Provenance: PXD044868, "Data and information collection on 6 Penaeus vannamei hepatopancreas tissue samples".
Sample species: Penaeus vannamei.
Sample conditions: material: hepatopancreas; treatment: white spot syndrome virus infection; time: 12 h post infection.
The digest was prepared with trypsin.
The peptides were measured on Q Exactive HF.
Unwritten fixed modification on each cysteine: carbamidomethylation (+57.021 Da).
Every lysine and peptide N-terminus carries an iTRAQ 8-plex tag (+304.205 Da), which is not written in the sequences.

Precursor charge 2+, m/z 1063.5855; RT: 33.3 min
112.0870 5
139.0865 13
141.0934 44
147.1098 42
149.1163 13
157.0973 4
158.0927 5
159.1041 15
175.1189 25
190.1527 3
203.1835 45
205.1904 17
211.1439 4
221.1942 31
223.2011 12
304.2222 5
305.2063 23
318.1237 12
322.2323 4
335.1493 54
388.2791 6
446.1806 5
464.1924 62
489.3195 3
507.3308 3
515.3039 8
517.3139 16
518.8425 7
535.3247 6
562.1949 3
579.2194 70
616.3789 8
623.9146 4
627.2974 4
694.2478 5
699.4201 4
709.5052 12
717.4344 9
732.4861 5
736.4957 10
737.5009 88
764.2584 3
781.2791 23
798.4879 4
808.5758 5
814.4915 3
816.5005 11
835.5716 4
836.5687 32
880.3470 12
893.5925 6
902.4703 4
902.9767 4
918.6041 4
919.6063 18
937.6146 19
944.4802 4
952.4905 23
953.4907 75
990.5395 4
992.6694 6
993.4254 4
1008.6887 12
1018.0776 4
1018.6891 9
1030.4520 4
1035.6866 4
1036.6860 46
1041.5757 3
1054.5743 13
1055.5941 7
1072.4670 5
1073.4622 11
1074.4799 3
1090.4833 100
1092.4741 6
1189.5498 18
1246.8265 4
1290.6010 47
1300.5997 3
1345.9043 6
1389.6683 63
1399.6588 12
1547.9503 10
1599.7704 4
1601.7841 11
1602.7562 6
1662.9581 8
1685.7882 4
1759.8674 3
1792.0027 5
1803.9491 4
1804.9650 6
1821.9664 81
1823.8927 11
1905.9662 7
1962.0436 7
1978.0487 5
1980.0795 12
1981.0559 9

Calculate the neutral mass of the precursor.
In daltons, 2125.156, from (m/z − 1.00728) × 2.

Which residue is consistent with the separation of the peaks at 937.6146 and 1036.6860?
They sit 99.0714 apart, and that matches valine (V) (residue mass 99.0684).

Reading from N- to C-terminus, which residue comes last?
The residue is arginine (R).

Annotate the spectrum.
175.1189: y1
335.1493: y2
464.1924: y3
579.2194: y4
694.2478: y5
781.2791: y6
880.3470: y7
993.4254: y8
1090.4833: y9
1189.5498: y10
1290.6010: y11
1389.6683: y12
737.5009: b1
836.5687: b2
937.6146: b3
1036.6860: b4
1246.8265: b6
623.9146: b6++
1345.9043: b7
1547.9503: b9
1662.9581: b10
1792.0027: b11
158.0927: y1-NH3
318.1237: y2-NH3
446.1806: y3-H2O
562.1949: y4-NH3
764.2584: y6-NH3
1072.4670: y9-H2O
1073.4622: y9-NH3
919.6063: b3-H2O
1018.6891: b4-H2O
709.5052: a1
808.5758: a2
1054.5743: parent-H2O++
211.1439: internal PI
627.2974: internal PIVSDD
112.0870: immonium R-NH3

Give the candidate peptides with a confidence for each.
KVTVPIVSDDECR (prob. 0.99)

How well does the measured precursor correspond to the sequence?
Theory gives m/z 1063.5904; the error is then -4.6 ppm.

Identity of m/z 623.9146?
The peak at m/z 623.9146 is b6++: the first 6 residues (KVTVPI), charge 2+.

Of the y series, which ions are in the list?
y1, y2, y3, y4, y5, y6, y7, y8, y9, y10, y11 and y12.

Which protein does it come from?
Trypsin (C7M84_012957, A0A3R7M720), residues 178 to 190; number of other genes with the same peptide: 6.